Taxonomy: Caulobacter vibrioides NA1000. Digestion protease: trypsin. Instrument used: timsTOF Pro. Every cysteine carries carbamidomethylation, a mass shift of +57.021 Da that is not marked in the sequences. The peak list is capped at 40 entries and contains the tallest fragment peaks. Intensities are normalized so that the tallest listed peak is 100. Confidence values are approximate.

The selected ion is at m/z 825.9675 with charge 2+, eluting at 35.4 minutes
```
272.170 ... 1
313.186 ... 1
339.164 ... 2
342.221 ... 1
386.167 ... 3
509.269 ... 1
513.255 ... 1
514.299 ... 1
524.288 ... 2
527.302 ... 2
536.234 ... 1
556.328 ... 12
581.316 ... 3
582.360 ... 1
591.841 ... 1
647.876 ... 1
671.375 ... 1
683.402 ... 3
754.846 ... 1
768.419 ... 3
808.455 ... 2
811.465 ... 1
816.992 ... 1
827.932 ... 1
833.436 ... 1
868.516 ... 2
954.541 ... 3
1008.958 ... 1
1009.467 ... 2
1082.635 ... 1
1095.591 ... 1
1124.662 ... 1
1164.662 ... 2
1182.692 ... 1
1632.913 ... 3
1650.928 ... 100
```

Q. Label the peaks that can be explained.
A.
  272.17 y2
  556.33 y4
  954.54 y8
  527.30 y9 2+
  1124.66 y10
  647.88 y12 2+
  683.40 y13 2+
  768.42 b9
  1095.59 b12
  1164.66 y11-NH3
  339.16 b4-H2O
  509.27 b6-H2O

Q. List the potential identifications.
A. EGVAIGAVAVIDQRPR (0.99)

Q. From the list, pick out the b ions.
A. b9 and b12.

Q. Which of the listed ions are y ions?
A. y2, y4, y8, y9, y10, y12 and y13.